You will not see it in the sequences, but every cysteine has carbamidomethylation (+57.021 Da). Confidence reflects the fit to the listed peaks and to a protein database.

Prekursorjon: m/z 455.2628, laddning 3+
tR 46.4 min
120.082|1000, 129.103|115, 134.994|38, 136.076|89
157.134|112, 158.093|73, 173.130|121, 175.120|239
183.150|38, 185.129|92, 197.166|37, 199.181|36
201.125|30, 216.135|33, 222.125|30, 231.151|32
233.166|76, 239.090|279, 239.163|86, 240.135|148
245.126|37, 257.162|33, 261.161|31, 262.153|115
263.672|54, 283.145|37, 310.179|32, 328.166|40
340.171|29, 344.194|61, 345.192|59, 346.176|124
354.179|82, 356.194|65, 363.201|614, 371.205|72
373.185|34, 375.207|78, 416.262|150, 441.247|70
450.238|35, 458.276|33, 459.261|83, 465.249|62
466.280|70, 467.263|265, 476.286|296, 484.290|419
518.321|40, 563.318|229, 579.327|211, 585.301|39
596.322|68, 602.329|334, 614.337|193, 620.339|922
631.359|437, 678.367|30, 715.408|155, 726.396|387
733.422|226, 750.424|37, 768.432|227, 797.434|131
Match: KQNLFLGSLTSR 99%
Modifications: none; Theoretical neutral mass: 1362.7619 Da; Taxon: Homo sapiens
Assignments: [(175.120, "y1"), (262.153, "y2"), (363.201, "y3"), (476.286, "y4"), (563.318, "y5"), (620.339, "y6"), (733.422, "y7"), (257.162, "b2"), (371.205, "b3"), (484.290, "b4"), (631.359, "b5"), (158.093, "y1-NH3"), (245.126, "y2-NH3"), (345.192, "y3-H2O"), (346.176, "y3-NH3"), (458.276, "y4-H2O"), (459.261, "y4-NH3"), (602.329, "y6-H2O"), (715.408, "y7-H2O"), (240.135, "b2-NH3"), (354.179, "b3-NH3"), (466.280, "b4-H2O"), (467.263, "b4-NH3"), (614.337, "b5-NH3"), (173.130, "int SL-CO"), (201.125, "int SL"), (233.166, "int LF-CO"), (261.161, "int LF"), (356.194, "int QNL"), (375.207, "int NLF"), (120.082, "immonium F")]

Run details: organism=Homo sapiens. Tandem mass spectra were obtained by HCD.